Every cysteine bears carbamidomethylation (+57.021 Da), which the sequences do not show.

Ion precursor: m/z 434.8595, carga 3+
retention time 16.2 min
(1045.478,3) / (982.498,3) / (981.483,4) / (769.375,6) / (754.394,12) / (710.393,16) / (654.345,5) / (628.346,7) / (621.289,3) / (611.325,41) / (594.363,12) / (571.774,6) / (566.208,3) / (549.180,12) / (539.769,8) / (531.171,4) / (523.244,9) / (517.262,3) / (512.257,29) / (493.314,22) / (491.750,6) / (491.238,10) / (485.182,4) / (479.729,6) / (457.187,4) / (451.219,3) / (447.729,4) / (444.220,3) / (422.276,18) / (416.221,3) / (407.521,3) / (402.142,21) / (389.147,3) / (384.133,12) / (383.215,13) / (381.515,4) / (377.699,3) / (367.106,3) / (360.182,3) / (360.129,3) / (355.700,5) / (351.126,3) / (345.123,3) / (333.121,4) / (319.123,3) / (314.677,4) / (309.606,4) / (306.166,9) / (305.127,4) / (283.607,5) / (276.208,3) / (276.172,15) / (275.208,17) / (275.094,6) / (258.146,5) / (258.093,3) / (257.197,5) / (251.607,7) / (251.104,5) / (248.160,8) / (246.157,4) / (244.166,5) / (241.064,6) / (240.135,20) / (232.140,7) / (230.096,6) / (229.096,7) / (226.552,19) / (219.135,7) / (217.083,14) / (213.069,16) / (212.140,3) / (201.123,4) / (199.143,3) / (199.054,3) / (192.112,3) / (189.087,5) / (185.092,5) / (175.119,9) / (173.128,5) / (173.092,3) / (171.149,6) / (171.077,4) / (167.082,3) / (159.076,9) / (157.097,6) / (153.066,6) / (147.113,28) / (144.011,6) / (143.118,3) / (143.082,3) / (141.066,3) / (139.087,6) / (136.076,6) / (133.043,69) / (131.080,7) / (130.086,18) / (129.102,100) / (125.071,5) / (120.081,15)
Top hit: CPSGM(ox)CTAFKK
Estimated confidence: confident
Modified residues: oxidation on M5; Precursor error: +0.0 ppm; Observed mass: 1301.557 Da
Explained peaks: 147.113 is y1 | 275.208 is y2 | 422.276 is y3 | 493.314 is y4 | 594.363 is y5 | 754.394 is y6 | 377.699 is y6^2 | 451.219 is y7^2 | 479.729 is y8^2 | 1045.478 is y9 | 523.244 is y9^2 | 571.774 is y10^2 | 381.515 is y10^3 | 258.093 is b2 | 345.123 is b3 | 402.142 is b4 | 549.180 is b5 | 129.102 is y1-18 | 130.086 is y1-17 | 257.197 is y2-18 | 447.729 is y8-64^2 | 981.483 is y9-64 | 539.769 is y10-64^2 | 384.133 is b4-18 | 485.182 is b5-64 | 531.171 is b5-18 | 133.043 is a1 | 230.096 is a2 | 333.121 is internal-CTA | 389.147 is internal-PSGM(ox) | 120.081 is immonium F

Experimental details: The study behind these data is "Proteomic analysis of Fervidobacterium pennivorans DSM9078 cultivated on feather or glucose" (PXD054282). The biological material was derived from Fervidobacterium pennivorans DSM 9078. Experimental condition: strain: DSM 9078; genome: CP003260. The proteins had been digested by trypsin. Data acquired on Orbitrap Exploris 480.